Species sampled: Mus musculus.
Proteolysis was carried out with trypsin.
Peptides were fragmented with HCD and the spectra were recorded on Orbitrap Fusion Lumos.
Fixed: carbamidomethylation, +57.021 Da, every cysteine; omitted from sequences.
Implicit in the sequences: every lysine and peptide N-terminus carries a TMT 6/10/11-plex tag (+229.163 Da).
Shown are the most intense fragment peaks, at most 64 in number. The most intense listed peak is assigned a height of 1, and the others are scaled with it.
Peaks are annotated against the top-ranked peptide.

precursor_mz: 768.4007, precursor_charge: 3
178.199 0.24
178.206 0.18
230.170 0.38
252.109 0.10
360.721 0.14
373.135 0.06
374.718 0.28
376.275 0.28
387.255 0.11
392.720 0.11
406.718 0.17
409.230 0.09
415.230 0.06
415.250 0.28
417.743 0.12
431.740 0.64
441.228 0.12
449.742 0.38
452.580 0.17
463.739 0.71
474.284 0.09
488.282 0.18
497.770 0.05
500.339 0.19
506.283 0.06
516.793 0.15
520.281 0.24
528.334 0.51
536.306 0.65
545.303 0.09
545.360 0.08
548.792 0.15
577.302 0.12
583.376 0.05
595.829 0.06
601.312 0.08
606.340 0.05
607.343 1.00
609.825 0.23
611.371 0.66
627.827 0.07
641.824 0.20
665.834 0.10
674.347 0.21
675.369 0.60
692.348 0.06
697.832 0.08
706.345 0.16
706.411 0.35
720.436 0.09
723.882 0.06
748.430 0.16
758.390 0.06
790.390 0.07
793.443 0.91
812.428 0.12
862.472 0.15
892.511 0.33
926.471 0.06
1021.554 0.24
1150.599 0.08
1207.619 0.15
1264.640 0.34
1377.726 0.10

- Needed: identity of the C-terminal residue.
  K (lysine).

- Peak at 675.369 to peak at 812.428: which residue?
  gap=137.059; residue=histidine (H); residue mass=137.059

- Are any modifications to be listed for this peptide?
  Yes; oxidation on M4.

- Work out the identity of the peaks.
  230.170 is tag ion | 252.109 is internal-HN | 373.135 is internal-GGEE | 376.275 is y1 | 387.255 is a2 | 406.718 is b5²⁺ | 415.250 is b2 | 463.739 is b6²⁺ | 500.339 is a3 | 520.281 is b7²⁺ | 528.334 is b3 | 536.306 is y2 | 548.792 is b8²⁺ | 577.302 is b9²⁺ | 607.343 is y3 | 611.371 is b4-CH4SO | 641.824 is b10²⁺ | 675.369 is b4 | 697.832 is b11-NH3²⁺ | 706.345 is b11²⁺ | 706.411 is y4 | 748.430 is b5-CH4SO | 790.390 is b13-H2O²⁺ | 793.443 is y5 | 812.428 is b5 | 862.472 is b6-CH4SO | 892.511 is y6 | 926.471 is b6 | 1021.554 is y7 | 1150.599 is y8 | 1207.619 is y9 | 1264.640 is y10 | 1377.726 is y11

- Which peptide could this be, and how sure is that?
  1) ANLM(+15.99)HNLGGEEVSVACK, probability 0.99

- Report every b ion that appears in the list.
  b2, b3, b4, b5, b6, b7, b8, b9, b10 and b11.

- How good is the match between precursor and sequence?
  Against the calculated m/z of 768.4011, the error is -0.5 ppm.

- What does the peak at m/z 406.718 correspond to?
  The peak at m/z 406.718 is assigned to b5²⁺, which represents the first 5 residues (ANLMH), charge 2+.

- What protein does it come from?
  Alpha-2-HS-glycoprotein (Ahsg, P29699), residues 232 to 248.